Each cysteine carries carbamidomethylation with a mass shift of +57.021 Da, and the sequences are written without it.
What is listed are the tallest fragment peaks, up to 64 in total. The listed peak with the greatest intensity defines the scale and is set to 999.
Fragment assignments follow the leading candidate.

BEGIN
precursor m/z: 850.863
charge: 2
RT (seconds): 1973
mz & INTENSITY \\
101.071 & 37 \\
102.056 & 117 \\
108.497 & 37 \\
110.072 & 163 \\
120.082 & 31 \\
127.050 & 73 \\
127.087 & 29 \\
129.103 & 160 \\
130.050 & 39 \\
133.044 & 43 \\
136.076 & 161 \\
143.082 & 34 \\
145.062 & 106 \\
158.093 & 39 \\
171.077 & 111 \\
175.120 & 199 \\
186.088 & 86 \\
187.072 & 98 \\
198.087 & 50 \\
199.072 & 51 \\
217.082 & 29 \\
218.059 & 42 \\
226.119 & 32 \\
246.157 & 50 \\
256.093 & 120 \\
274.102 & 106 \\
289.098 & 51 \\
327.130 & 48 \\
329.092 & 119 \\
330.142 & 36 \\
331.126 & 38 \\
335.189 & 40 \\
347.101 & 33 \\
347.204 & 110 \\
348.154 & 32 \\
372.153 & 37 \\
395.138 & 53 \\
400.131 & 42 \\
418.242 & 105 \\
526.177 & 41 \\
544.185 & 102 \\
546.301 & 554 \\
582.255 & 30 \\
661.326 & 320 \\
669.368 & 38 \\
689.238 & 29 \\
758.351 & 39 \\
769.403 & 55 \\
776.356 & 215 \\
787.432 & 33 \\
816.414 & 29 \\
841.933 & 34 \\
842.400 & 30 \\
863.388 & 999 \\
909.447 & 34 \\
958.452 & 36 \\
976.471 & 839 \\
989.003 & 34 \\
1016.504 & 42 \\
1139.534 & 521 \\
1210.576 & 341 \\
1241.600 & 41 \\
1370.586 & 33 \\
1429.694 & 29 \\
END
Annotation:
- 863.388: y9
- 976.471: y10
- 546.301: y6
- 1139.534: y11
- 1210.576: y12
- 661.326: y7
- 776.356: y8
- 175.120: y1
- 136.076: imm. Y
- 256.093: b3-H2O
- 329.092: internal EGC-H2O
- 102.056: imm. E
- 347.204: y3
- 145.062: b2
- 274.102: b3
- 418.242: y4
- 544.185: b6-H2O
- 187.072: internal EG
- 127.050: b2-H2O
- 395.138: internal CAY
- 199.072: internal SE-H2O
- 289.098: internal GCA
- 246.157: y2
- 133.044: imm. C(cam)
- 218.059: internal GC
- 758.351: y8-H2O
- 158.093: y1-NH3
- 331.126: b4
- 143.082: internal AA
- 347.101: internal EGC
- 217.082: internal SE
Candidate: GSEGCAYLSDDGAATAR
Posterior probability: 99%
Runners-up: -
PTMs: only the fixed ones
Calculated mass: 1699.7108 Da
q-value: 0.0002
Protein match: C-type lectin domain family 2 member B (CLEC2B, Q92478)
Observed mass: 1699.711 Da
Order taken from the database: G1-S2, G12-A13

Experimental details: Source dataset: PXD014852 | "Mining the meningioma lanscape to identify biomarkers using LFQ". The sample was sourced from Homo sapiens. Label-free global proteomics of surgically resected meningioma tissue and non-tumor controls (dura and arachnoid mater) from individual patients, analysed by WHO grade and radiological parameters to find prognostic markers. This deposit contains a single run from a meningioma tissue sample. Sample details: material: brain tumor tissue; clinical group: meningioma. Digestion was done with trypsin. Fragmentation was carried out by HCD, with Q Exactive as the instrument.